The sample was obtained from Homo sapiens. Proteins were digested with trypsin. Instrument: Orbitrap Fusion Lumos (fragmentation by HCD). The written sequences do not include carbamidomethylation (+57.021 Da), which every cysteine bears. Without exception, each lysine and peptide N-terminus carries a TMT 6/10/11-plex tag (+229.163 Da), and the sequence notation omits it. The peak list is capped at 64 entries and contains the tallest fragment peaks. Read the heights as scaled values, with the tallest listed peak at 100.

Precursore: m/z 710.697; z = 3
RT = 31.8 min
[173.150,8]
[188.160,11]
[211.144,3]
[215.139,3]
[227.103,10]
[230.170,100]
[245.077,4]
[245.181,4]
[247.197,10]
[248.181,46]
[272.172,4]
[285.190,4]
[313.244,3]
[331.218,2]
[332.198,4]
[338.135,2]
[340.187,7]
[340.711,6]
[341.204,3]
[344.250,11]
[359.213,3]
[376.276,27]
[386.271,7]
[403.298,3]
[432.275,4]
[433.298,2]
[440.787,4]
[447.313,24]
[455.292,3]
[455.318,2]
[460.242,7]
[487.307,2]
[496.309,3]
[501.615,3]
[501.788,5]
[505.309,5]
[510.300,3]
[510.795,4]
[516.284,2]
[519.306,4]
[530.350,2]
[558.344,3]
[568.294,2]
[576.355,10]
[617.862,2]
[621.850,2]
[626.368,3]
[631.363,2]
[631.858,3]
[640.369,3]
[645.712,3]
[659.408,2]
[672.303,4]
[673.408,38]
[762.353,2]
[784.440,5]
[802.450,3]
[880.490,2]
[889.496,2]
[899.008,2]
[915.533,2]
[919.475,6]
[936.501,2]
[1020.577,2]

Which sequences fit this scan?
RS[Phospho]RS[Phospho]PLELEPEAK (99%)

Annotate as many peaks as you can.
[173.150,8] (?)
[188.160,11] (?)
[211.144,3] (?)
[215.139,3] (?)
[227.103,10] (?)
[230.170,100] (whole tag)
[245.077,4] (?)
[245.181,4] (?)
[247.197,10] (?)
[248.181,46] (?)
[272.172,4] (?)
[285.190,4] (?)
[313.244,3] (?)
[331.218,2] (?)
[332.198,4] (?)
[338.135,2] (?)
[340.187,7] (internal PLE)
[340.711,6] (?)
[341.204,3] (?)
[344.250,11] (?)
[359.213,3] (?)
[376.276,27] (y1)
[386.271,7] (b1)
[403.298,3] (?)
[432.275,4] (?)
[433.298,2] (?)
[440.787,4] (?)
[447.313,24] (y2)
[455.292,3] (b2-H3PO4)
[455.318,2] (?)
[460.242,7] (?)
[487.307,2] (?)
[496.309,3] (?)
[501.615,3] (?)
[501.788,5] (?)
[505.309,5] (?)
[510.300,3] (?)
[510.795,4] (?)
[516.284,2] (?)
[519.306,4] (?)
[530.350,2] (?)
[558.344,3] (y3-H2O)
[568.294,2] (?)
[576.355,10] (y3)
[617.862,2] (?)
[621.850,2] (?)
[626.368,3] (?)
[631.363,2] (?)
[631.858,3] (?)
[640.369,3] (?)
[645.712,3] (?)
[659.408,2] (?)
[672.303,4] (?)
[673.408,38] (y4)
[762.353,2] (?)
[784.440,5] (y5-H2O)
[802.450,3] (y5)
[880.490,2] (?)
[889.496,2] (?)
[899.008,2] (?)
[915.533,2] (y6)
[919.475,6] (?)
[936.501,2] (?)
[1020.577,2] (?)

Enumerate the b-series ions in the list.
b1.

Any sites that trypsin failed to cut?
2, after R1 and R3.